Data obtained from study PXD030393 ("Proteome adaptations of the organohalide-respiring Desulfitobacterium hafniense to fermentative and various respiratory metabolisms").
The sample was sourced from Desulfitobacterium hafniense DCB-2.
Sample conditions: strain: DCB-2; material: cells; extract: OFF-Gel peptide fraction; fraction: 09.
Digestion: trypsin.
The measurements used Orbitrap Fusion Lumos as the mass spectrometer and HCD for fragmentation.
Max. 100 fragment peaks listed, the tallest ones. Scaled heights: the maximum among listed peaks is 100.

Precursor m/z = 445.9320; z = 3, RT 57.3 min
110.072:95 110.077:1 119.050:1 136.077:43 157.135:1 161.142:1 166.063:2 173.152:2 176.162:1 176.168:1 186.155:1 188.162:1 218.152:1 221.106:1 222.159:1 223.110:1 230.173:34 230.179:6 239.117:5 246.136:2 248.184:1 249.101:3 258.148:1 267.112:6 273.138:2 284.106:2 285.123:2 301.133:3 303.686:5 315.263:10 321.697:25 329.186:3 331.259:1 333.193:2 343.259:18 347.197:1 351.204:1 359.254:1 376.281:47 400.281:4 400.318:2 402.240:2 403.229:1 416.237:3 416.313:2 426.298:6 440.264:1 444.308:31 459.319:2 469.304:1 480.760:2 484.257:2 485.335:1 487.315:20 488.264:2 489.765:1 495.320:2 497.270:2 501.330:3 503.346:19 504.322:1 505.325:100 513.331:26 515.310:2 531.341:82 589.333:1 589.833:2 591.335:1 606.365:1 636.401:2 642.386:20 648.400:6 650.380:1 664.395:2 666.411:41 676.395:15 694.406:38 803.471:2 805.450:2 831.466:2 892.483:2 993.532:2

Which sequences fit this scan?
[+229.1629]-ITSYHEK[+229.1629]
Est. probability: 0.99

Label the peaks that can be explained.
{"y_1 +K[+229.1629]": 376.281, "y_2 +E": 505.325, "y_3 +H": 642.386, "y_3^2+": 321.697, "y_4 +Y": 805.450, "y_4^2+": 403.229, "y_5 +S": 892.483, "y_6 +T": 993.532, "y_6^2+": 497.270, "b_1 +[+229.1629]-I": 343.259, "b_2 +T": 444.308, "b_3 +S": 531.341, "b_4 +Y": 694.406, "b_5 +H": 831.466, "b_5^2+": 416.237, "b_6^2+ +E": 480.760, "y_1-17": 359.254, "y_2-18": 487.315, "y_6-18^2+": 488.264, "b_2-18": 426.298, "b_3-18": 513.331, "b_4-18": 676.395, "a_1": 315.263, "a_2": 416.313, "a_3": 503.346, "a_4": 666.411, "a_5": 803.471, "internal HE-28": 239.117, "internal HE-18": 249.101, "internal HE": 267.112, "internal YH-28": 273.138, "internal YH": 301.133, "imm H": 110.072, "imm Y": 136.077, "tag ion": 230.173}